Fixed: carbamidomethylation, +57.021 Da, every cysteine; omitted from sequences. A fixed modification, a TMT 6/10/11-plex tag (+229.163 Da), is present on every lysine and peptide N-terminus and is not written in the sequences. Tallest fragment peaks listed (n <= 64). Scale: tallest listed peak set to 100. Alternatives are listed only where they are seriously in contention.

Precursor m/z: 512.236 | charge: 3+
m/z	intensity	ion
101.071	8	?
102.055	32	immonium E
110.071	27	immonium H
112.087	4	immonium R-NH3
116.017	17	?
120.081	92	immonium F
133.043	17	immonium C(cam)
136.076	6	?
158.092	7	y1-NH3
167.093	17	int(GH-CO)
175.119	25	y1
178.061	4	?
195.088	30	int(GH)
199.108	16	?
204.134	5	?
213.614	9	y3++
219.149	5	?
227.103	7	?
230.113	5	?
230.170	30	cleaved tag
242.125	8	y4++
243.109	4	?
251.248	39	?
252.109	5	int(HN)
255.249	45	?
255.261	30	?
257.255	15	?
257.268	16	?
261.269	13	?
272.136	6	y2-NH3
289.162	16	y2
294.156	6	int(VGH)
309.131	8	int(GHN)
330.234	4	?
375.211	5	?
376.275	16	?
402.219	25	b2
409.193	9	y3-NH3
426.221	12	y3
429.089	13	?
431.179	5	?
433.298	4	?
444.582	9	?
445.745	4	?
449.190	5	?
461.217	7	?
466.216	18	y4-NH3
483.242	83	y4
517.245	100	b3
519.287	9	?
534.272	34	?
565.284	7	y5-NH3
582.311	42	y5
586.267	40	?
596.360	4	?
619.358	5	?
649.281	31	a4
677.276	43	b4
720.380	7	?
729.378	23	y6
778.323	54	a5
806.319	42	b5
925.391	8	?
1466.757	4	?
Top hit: GDDCEFVGHNR (0.99)
Modified residues: only the fixed ones
Calculated monoisotopic mass: 1533.6833 Da
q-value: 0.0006
Residues the ladder does not order: G1-D2

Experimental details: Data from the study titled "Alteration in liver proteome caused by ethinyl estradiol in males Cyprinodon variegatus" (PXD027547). The sample comes from Cyprinodon variegatus. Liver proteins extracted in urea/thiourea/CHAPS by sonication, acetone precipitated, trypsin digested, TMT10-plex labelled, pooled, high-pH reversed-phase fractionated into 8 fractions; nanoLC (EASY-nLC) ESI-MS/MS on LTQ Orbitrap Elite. Conditions of this sample: run type: fraction series; material: liver; sex: male; TMT mix: 5 ethinyl estradiol 100 ng/L pools and 5 solvent control (DMSO) pools; time: 7 days exposure. The protease here was trypsin. Instrument = LTQ Orbitrap Elite.